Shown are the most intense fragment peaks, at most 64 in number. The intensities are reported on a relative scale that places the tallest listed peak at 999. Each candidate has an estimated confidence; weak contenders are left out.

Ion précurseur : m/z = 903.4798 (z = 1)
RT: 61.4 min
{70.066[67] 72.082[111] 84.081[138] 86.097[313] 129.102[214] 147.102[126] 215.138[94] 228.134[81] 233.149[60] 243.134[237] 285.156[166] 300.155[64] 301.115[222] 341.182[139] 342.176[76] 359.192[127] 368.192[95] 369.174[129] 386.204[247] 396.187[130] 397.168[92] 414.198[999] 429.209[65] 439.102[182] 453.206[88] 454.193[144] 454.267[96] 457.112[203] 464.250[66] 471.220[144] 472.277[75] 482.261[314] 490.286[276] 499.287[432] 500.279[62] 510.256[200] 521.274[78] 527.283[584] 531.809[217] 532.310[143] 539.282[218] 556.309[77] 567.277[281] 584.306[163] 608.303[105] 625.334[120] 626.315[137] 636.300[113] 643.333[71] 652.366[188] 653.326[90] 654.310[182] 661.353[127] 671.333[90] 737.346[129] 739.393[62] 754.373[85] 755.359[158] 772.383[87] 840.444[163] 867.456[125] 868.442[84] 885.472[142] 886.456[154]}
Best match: LENGKETL [95%]
Share of listed intensity explained: 42%
Bonds covered: 4 of 7
Residues whose order the peaks leave open: L1-E2, N3-G4, K5-E6
Ions assigned:
m/z 84.081: immonium K-17
m/z 86.097: immonium L/I
m/z 215.138: a2
m/z 233.149: y2
m/z 243.134: b2
m/z 301.115: int. ENG
m/z 341.182: int. KET-18
m/z 359.192: int. KET
m/z 386.204: a4
m/z 396.187: b4-18
m/z 397.168: b4-17
m/z 414.198: b4
m/z 429.209: int. ENGK
m/z 472.277: y4-18
m/z 490.286: y4
m/z 643.333: y6-18
m/z 653.326: b6-18
m/z 654.310: b6-17
m/z 661.353: y6
m/z 671.333: b6
m/z 754.373: b7-18
m/z 755.359: b7-17
m/z 772.383: b7
m/z 885.472: precursor-18
m/z 886.456: precursor-17

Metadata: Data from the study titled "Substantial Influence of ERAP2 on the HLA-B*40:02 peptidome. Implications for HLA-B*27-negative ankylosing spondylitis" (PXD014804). organism=Homo sapiens. Experimental condition: strain: HMy2.C1R transfected with HLA-B*40:02; material: B lymphoblastoid cells; extract: HLA class I-bound peptides (W6/32 immunoaffinity, acid elution). The spectra come from peptides that were not subjected to protease digestion. Mass spectrometer Q Exactive, fragmentation HCD.